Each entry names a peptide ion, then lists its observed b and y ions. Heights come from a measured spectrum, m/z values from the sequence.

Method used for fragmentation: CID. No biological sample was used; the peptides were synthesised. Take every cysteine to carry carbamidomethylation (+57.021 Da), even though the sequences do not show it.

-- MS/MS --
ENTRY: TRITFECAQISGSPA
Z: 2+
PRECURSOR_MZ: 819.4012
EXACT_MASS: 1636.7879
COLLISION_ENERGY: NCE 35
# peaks
[258.156:20] b2
[274.140:20] y3
[331.161:20] y4
[371.240:10] b3
[418.193:110] y5
[454.718:20] b7++
[472.288:40] b4
[531.277:90] y6
[554.266:20] b9++
[610.808:50] b10++
[619.356:100] b5
[654.324:130] b11++
[659.336:90] y7
[682.835:40] b12++
[726.351:440] b13++
[730.373:520] y8
[748.399:180] b6
[768.877:20] y14++
[774.877:210] b14++
[890.404:60] y9
[908.429:90] b7
[979.467:150] b8
[1019.446:80] y10
[1107.525:240] b9
[1166.515:30] y11
[1220.609:630] b10
[1267.562:30] y12
[1307.641:180] b11
[1364.663:80] b12
[1380.646:10] y13
[1451.695:1000] b13

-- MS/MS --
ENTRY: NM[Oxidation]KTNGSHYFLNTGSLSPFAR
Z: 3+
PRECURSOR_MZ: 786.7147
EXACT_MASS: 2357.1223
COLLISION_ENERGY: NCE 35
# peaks
[262.086:48] b2
[331.650:36] b6++
[375.166:36] b7++
[389.216:24] y7++
[390.181:24] b3
[393.224:24] y3
[417.727:36] y8++
[443.695:36] b8++
[468.251:36] y9++
[490.277:313] y4
[491.228:96] b4
[525.227:181] b9++
[577.309:385] y5
[581.814:84] y11++
[598.761:181] b10++
[605.271:72] b5
[655.349:494] y12++
[662.293:96] b6
[690.393:349] y6
[712.325:446] b12++
[736.880:120] y13++
[749.325:181] b7
[762.849:542] b13++
[777.425:1000] y7
[791.359:24] b14++
[805.410:84] y14++
[834.447:614] y8
[848.926:48] y15++
[877.436:96] y16++
[886.384:120] b8
[891.417:289] b16++
[934.458:205] y17++
[935.495:506] y9
[983.460:36] b18++
[984.982:253] y18++
[1049.029:193] y19++
[1049.537:711] y10
[1056.994:120] b19++
[1092.513:169] b20++
[1122.547:48] y20++
[1162.621:157] y11
[1196.515:72] b10
[1309.690:96] y12
[1472.753:24] y13

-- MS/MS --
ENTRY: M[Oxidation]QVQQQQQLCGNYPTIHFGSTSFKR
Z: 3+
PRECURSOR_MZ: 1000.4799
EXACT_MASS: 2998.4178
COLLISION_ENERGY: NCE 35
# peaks
[375.170:137] b3
[450.282:14] y3
[465.246:27] y8++
[503.228:68] b4
[533.775:315] y9++
[537.314:27] y4
[590.317:27] y10++
[631.287:55] b5
[638.362:41] y5
[640.841:55] y11++
[689.367:753] y12++
[725.394:68] y6
[759.345:68] b6
[770.899:343] y13++
[782.416:384] y7
[827.920:68] y14++
[856.431:288] y15++
[887.404:82] b7
[929.484:370] y8
[936.446:740] y16++
[992.989:96] y17++
[1015.463:27] b8
[1035.978:41] b17++
[1057.018:274] y18++
[1066.543:151] y9
[1109.512:96] b18++
[1121.047:274] y19++
[1128.547:68] b9
[1138.023:14] b19++
[1179.627:27] y10
[1181.539:27] b20++
[1185.076:164] y20++
[1232.063:164] b21++
[1249.106:425] y21++
[1275.579:14] b22++
[1280.675:27] y11
[1288.577:27] b10
[1313.135:1000] y22++
[1345.599:644] b11
[1362.669:644] y23++
[1377.727:151] y12
[1413.160:55] b24++
[1426.698:41] y24++
[1459.642:55] b12
[1622.705:110] b13
[1711.855:14] y15
[1933.890:27] b16

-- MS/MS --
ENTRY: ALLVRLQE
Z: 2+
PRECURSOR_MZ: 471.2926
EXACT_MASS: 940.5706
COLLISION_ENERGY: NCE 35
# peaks
[148.060:118] y1
[185.128:412] b2
[276.119:59] y2
[298.213:247] b3
[333.737:24] b6++
[379.232:765] y6++
[389.203:106] y3
[397.281:376] b4
[435.774:71] y7++
[545.304:294] y4
[553.382:118] b5
[644.373:577] y5
[666.466:141] b6
[757.457:1000] y6
[794.525:459] b7

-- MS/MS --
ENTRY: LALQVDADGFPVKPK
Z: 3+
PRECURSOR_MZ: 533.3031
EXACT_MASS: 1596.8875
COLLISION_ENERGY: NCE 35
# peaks
[185.128:200] b2
[284.694:250] y5++
[298.213:100] b3
[386.739:150] y7++
[426.271:100] b4
[479.771:50] y9++
[568.382:550] y5
[586.819:500] y11++
[650.848:650] y12++
[742.909:1000] y14++
[826.430:50] b8
[883.452:150] b9

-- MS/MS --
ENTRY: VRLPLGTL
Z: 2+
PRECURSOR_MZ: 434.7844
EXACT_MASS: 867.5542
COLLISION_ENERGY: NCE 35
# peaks
[132.102:95] y1
[233.150:143] y2
[256.177:143] b2
[290.171:95] y3
[369.261:1000] b3
[500.308:143] y5
[579.398:333] b5
[613.392:190] y6
[636.419:190] b6
[737.467:667] b7

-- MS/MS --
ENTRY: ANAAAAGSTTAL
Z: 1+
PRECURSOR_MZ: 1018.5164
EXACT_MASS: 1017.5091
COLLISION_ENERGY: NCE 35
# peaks
[399.199:12] b5
[470.236:36] b6
[492.266:12] y5
[527.257:36] b7
[549.288:36] y6
[614.289:108] b8
[620.325:181] y7
[691.362:120] y8
[715.337:120] b9
[762.399:108] y9
[816.385:325] b10
[833.436:205] y10
[887.422:1000] b11
[947.479:24] y11

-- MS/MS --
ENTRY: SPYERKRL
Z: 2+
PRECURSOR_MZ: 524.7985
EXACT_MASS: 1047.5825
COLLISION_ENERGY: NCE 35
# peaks
[286.703:211] y4++
[288.203:53] y2
[416.298:158] y3
[432.756:158] y6++
[459.251:1000] b7++
[477.198:158] b4
[481.283:105] y7++
[572.399:158] y4
[633.299:53] b5
[761.394:211] b6

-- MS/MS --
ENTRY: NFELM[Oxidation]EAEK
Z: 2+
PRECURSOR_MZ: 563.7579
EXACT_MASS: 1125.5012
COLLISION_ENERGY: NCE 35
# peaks
[262.119:300] b2
[276.155:40] y2
[347.193:30] y3
[391.161:210] b3
[476.235:90] y4
[504.245:90] b4
[506.736:250] y8++
[623.271:240] y5
[651.281:40] b5
[736.355:480] y6
[780.323:20] b6
[851.360:50] b7
[865.397:1000] y7
[980.403:70] b8

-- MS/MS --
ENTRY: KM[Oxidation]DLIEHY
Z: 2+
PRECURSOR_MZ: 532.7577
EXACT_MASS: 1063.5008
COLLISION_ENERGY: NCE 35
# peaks
[182.081:108] y1
[276.138:41] b2
[319.140:203] y2
[373.691:14] b6++
[391.165:54] b3
[442.221:1000] b7++
[448.183:95] y3
[468.710:27] y7++
[504.249:54] b4
[561.267:54] y4
[617.333:95] b5
[674.351:68] y5
[746.375:270] b6
[789.378:135] y6
[883.434:162] b7
[936.413:284] y7

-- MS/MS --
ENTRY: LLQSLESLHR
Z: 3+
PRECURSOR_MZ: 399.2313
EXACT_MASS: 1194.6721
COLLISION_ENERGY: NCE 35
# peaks
[227.175:150] b2
[256.651:10] y4++
[312.178:30] y2
[355.234:20] b3
[377.714:20] y6++
[421.230:170] y7++
[485.259:1000] y8++
[512.294:20] y4
[541.801:120] y9++
[641.337:10] y5

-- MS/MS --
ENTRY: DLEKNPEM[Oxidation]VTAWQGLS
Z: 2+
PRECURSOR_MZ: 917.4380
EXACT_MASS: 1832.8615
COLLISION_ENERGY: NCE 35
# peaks
[358.161:40] b3
[404.214:110] y4
[486.256:80] b4
[487.218:40] b8++
[587.276:30] b10++
[590.293:260] y5
[600.299:220] b5
[622.795:40] b11++
[661.330:110] y6
[697.352:20] b6
[715.835:160] b12++
[738.861:80] y13++
[762.378:340] y7
[779.864:190] b13++
[803.383:140] y14++
[808.375:340] b14++
[826.394:140] b7
[859.925:70] y15++
[861.446:280] y8
[864.917:1000] b15++
[973.430:150] b8
[1008.482:100] y9
[1072.498:580] b9
[1137.525:20] y10
[1173.546:300] b10
[1234.577:330] y11
[1244.583:550] b11
[1348.620:110] y12
[1430.662:310] b12
[1476.715:30] y13
[1558.721:50] b13
[1615.742:10] b14

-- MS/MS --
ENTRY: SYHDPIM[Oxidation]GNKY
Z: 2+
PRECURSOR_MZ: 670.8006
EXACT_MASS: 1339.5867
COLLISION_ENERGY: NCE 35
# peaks
[251.103:10] b2
[310.176:50] y2
[371.184:20] y6++
[388.162:200] b3
[419.710:10] y7++
[424.219:40] y3
[430.684:30] b7++
[481.241:120] y4
[503.188:700] b4
[516.216:20] b9++
[545.753:1000] y9++
[580.264:520] b10++
[600.241:50] b5
[627.285:70] y10++
[628.276:170] y5
[713.325:170] b6
[741.360:10] y6
[838.413:710] y7
[860.361:170] b7
[917.382:50] b8
[953.440:380] y8
[1031.425:170] b9
[1090.499:50] y9
[1159.520:40] b10

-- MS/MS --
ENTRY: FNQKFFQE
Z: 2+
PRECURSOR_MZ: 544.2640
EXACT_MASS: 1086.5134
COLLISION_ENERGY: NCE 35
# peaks
[262.119:394] b2
[276.119:344] y2
[333.174:16] b5++
[390.177:229] b3
[406.708:131] b6++
[413.708:295] y6++
[423.187:344] y3
[470.737:1000] b7++
[518.272:262] b4
[570.256:279] y4
[665.341:295] b5
[698.351:524] y5
[812.409:754] b6
[826.409:836] y6
[940.468:672] b7